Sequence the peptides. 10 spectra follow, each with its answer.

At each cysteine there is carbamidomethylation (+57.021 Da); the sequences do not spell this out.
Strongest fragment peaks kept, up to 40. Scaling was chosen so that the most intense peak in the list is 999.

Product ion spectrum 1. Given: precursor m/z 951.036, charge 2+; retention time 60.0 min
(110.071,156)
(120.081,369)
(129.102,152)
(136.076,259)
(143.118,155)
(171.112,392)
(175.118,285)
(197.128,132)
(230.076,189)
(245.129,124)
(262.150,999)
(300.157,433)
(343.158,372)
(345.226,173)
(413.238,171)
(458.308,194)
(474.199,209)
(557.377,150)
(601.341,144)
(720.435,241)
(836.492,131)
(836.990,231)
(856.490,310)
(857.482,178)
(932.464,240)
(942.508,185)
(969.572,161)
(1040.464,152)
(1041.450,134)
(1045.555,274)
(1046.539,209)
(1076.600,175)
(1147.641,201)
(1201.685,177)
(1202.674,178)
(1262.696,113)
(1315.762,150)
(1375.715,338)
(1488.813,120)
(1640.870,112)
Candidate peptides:
- AVELLNNAENIYVIGLR: 90%
Fragment annotation:
| m/z | ion |
|---|---|
| 175.118 | y1+ |
| 345.226 | y3+ |
| 458.308 | y4+ |
| 557.377 | y5+ |
| 720.435 | y6+ |
| 1076.600 | y9+ |
| 1147.641 | y10+ |
| 1375.715 | y12+ |
| 1488.813 | y13+ |
| 171.112 | b2+ |
| 300.157 | b3+ |
| 413.238 | b4+ |
| 143.118 | a2+ |
| 942.508 | precursor-NH3++ |
| 136.076 | Y immonium |

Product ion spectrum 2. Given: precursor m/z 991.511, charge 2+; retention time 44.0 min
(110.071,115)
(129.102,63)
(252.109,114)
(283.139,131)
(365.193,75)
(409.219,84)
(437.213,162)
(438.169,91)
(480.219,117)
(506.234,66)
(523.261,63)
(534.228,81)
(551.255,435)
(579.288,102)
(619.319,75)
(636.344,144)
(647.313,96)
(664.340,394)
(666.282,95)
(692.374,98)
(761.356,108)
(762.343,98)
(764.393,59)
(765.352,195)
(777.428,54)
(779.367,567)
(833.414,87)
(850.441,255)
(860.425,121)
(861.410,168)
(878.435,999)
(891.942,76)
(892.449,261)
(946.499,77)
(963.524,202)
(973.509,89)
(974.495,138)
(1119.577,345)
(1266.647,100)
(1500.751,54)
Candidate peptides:
- AKPGQSFFPLTVNYQER: 90%
Fragment annotation:
| m/z | ion |
|---|---|
| 1119.577 | y9+ |
| 1266.647 | y10+ |
| 1500.751 | y12+ |
| 891.942 | y15++ |

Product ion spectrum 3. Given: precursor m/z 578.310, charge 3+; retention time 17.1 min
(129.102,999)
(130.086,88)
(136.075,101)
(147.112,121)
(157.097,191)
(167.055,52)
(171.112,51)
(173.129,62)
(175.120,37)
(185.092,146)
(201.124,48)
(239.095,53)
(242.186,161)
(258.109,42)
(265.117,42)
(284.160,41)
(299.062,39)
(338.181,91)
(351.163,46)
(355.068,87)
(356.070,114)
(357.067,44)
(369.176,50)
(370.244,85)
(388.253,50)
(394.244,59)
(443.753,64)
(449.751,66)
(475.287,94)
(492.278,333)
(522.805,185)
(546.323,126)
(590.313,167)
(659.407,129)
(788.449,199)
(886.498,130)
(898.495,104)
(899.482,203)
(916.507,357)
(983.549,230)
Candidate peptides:
- SPTTVYTPPAKPSSTAK: 90%
Fragment annotation:
| m/z | ion |
|---|---|
| 147.112 | y1+ |
| 590.313 | y6+ |
| 886.498 | y9+ |
| 443.753 | y9++ |
| 983.549 | y10+ |
| 492.278 | y10++ |
| 185.092 | b2+ |
| 129.102 | y1-H2O+ |
| 130.086 | y1-NH3+ |
| 201.124 | y2-NH3+ |
| 369.176 | b4-H2O+ |
| 157.097 | a2+ |
| 394.244 | internal PPAK |
| 136.075 | Y immonium |

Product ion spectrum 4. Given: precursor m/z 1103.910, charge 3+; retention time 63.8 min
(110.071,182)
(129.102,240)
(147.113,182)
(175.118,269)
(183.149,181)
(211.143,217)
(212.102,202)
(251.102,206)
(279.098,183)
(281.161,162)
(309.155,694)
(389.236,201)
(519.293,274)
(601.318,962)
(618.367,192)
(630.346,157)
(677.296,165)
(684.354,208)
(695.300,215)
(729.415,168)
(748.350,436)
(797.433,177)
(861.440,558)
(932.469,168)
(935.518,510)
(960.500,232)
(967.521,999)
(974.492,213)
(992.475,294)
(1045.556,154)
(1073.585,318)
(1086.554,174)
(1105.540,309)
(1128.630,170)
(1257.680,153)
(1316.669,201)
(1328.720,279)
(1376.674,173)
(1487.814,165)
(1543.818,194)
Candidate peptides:
- FIGM(+15.99)TEPSIIAAEPPNPLVNELVIM(+15.99)PDIEK: 90%
Fragment annotation:
| m/z | ion |
|---|---|
| 147.113 | y1+ |
| 389.236 | y3+ |
| 601.318 | y5+ |
| 748.350 | y6+ |
| 861.440 | y7+ |
| 960.500 | y8+ |
| 1073.585 | y9+ |
| 1316.669 | y11+ |
| 967.521 | y17++ |
| 695.300 | b6+ |
| 992.475 | b9+ |
| 1105.540 | b10+ |
| 1376.674 | b13+ |
| 129.102 | y1-H2O+ |
| 684.354 | y6-CH4SO+ |
| 797.433 | y7-CH4SO+ |
| 935.518 | y17-CH4SO++ |
| 677.296 | b6-H2O+ |
| 183.149 | internal PL-CO |
| 211.143 | internal PL |
| 212.102 | internal PN |
| 309.155 | internal PPN |
| 519.293 | internal PPNPL |

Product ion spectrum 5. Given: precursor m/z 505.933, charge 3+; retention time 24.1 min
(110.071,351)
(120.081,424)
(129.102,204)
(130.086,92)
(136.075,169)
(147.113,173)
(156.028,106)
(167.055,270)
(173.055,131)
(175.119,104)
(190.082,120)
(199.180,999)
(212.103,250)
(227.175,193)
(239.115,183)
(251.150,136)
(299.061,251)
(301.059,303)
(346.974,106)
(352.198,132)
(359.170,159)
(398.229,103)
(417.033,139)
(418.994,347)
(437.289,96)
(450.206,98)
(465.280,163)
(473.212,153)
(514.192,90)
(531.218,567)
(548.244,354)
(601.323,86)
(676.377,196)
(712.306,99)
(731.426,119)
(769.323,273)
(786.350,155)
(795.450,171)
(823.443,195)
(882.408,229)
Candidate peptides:
- LHSVNSM(+15.99)LQETLK: 90%
Fragment annotation:
| m/z | ion |
|---|---|
| 147.113 | y1+ |
| 731.426 | y6+ |
| 251.150 | b2+ |
| 129.102 | y1-H2O+ |
| 130.086 | y1-NH3+ |
| 601.323 | y5-NH3+ |
| 110.071 | H immonium |

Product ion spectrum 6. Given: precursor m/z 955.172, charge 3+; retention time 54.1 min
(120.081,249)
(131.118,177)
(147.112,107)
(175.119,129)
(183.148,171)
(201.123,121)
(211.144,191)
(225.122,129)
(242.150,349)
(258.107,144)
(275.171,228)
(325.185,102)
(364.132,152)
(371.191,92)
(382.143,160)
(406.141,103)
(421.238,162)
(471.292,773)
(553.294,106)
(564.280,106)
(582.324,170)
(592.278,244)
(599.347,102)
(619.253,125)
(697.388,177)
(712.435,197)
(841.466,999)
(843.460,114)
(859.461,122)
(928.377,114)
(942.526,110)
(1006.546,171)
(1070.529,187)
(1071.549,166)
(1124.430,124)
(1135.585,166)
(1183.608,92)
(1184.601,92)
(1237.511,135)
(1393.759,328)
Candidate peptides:
- LQEGQSIALVSDAGTPLINDPGYHLVR: 90%
Fragment annotation:
| m/z | ion |
|---|---|
| 175.119 | y1+ |
| 841.466 | y7+ |
| 421.238 | y7++ |
| 1070.529 | y9+ |
| 1183.608 | y10+ |
| 1393.759 | y12+ |
| 697.388 | y12++ |
| 242.150 | b2+ |
| 371.191 | b3+ |
| 225.122 | b2-NH3+ |
| 553.294 | internal PLIND |

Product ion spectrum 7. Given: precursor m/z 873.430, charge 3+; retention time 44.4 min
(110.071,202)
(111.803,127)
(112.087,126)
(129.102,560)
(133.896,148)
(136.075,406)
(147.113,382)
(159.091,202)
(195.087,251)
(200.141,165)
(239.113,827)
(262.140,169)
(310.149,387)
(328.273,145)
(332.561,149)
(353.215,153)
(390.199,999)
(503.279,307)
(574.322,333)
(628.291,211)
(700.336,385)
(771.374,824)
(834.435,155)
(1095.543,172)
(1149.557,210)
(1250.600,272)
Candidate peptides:
- SYQLHAAPLNCLTNSNM(+15.99)IAIGADK: 99%
Fragment annotation:
| m/z | ion |
|---|---|
| 147.113 | y1+ |
| 262.140 | y2+ |
| 390.199 | y4+ |
| 503.279 | y5+ |
| 574.322 | y6+ |
| 834.435 | y8+ |
| 1149.557 | y11+ |
| 1250.600 | y12+ |
| 700.336 | b6+ |
| 771.374 | b7+ |
| 1095.543 | b10+ |
| 628.291 | b11++ |
| 129.102 | y1-H2O+ |
| 353.215 | internal AAPL |
| 110.071 | H immonium |
| 136.075 | Y immonium |

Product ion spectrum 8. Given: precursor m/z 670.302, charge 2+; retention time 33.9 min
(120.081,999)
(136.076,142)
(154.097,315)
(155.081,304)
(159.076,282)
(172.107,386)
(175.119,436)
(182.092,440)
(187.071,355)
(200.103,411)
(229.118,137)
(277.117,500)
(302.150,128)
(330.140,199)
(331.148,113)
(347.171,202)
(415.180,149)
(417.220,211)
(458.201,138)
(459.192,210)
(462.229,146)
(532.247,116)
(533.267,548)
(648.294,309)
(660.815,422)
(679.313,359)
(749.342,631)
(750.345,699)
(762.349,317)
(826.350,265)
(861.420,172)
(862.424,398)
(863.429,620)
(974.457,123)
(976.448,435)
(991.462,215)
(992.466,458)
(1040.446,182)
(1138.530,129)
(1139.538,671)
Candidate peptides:
- DAIDVM(+15.99)FDNQR: 99%
Fragment annotation:
| m/z | ion |
|---|---|
| 175.119 | y1+ |
| 417.220 | y3+ |
| 532.247 | y4+ |
| 679.313 | y5+ |
| 826.350 | y6+ |
| 1040.446 | y8+ |
| 187.071 | b2+ |
| 415.180 | b4+ |
| 762.349 | y6-CH4SO+ |
| 861.420 | y7-CH4SO+ |
| 976.448 | y8-CH4SO+ |
| 159.076 | a2+ |
| 120.081 | F immonium |

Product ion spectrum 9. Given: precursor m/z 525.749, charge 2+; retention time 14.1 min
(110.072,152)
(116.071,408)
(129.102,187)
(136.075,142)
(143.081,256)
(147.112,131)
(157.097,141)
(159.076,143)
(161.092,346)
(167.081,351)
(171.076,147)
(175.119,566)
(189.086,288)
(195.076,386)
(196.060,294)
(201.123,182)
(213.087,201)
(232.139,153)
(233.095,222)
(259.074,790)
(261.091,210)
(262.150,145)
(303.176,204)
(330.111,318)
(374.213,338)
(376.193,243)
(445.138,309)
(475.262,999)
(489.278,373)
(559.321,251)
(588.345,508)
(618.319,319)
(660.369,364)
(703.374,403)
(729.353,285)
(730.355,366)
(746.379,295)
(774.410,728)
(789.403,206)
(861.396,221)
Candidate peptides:
- EM(+15.99)ADITAAGR: 99%
Fragment annotation:
| m/z | ion |
|---|---|
| 175.119 | y1+ |
| 232.139 | y2+ |
| 303.176 | y3+ |
| 374.213 | y4+ |
| 475.262 | y5+ |
| 588.345 | y6+ |
| 703.374 | y7+ |
| 774.410 | y8+ |
| 213.087 | b2-CH4SO+ |
| 259.074 | b2-H2O+ |
| 330.111 | b3-H2O+ |
| 445.138 | b4-H2O+ |
| 143.081 | internal AA |

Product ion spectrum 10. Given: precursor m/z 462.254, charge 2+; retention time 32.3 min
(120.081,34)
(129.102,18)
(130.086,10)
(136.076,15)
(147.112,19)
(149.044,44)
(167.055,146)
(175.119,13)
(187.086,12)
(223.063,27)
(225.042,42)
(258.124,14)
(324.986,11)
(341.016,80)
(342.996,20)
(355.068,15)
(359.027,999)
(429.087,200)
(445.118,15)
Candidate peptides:
- AWVYGSLK: 90%
Fragment annotation:
| m/z | ion |
|---|---|
| 147.112 | y1+ |
| 258.124 | b2+ |
| 129.102 | y1-H2O+ |
| 130.086 | y1-NH3+ |
| 136.076 | Y immonium |

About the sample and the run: For digestion, trypsin was used. The spectra come from Q Exactive, and fragmentation was by HCD.